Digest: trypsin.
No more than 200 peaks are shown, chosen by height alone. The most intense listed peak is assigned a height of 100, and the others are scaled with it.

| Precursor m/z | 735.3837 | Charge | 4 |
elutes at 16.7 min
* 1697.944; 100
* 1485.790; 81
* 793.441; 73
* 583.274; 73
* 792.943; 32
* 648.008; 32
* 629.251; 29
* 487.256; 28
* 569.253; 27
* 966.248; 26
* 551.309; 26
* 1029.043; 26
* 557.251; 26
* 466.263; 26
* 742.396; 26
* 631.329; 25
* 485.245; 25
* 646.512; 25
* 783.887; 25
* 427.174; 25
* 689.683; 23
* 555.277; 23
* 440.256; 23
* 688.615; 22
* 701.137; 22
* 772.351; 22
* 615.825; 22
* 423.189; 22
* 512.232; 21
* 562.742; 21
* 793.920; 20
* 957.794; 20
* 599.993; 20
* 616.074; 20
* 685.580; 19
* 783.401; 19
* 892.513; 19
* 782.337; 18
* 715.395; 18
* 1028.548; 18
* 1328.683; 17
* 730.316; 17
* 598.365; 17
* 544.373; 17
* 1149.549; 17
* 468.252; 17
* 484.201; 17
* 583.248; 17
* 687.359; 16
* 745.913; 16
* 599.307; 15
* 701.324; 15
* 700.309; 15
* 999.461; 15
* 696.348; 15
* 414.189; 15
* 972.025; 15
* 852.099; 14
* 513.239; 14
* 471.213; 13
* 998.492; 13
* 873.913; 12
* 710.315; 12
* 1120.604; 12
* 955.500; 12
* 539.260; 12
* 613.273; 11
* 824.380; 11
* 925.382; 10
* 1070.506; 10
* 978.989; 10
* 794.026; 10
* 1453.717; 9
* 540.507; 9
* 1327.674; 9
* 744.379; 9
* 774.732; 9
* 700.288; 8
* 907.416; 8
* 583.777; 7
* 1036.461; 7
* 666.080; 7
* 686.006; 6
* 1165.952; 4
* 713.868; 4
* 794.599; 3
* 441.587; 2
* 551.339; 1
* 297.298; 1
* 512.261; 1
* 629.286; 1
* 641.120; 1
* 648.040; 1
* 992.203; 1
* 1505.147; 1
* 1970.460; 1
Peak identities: y8^2 (487.26), y9^2 +K (551.31), y10^2 +E (615.83), y13 +LAA (1485.79), y14^2 +V (792.94), y15 +L (1697.94), y23^3 (852.10), b6 (629.29), b7 +A (700.31), b10 +ALN (998.49), b14 (1453.72), y8-H2O (955.50), int PVDEA (512.23), int PVDEAA (583.27), int PVDEA 13C (513.24)
Best candidate: TSPVDEAALNDQLVLAAEKLGDEDRLR (prob. 0.90)
PTMs: none; Chemical formula: C124H208N36O46; Monoisotopic mass: 2937.5043 Da; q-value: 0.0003; Order not fixed by the main ion series: T1-V4, D5-E6, A8-N10, D11-Q12, L15-A17, L20-R27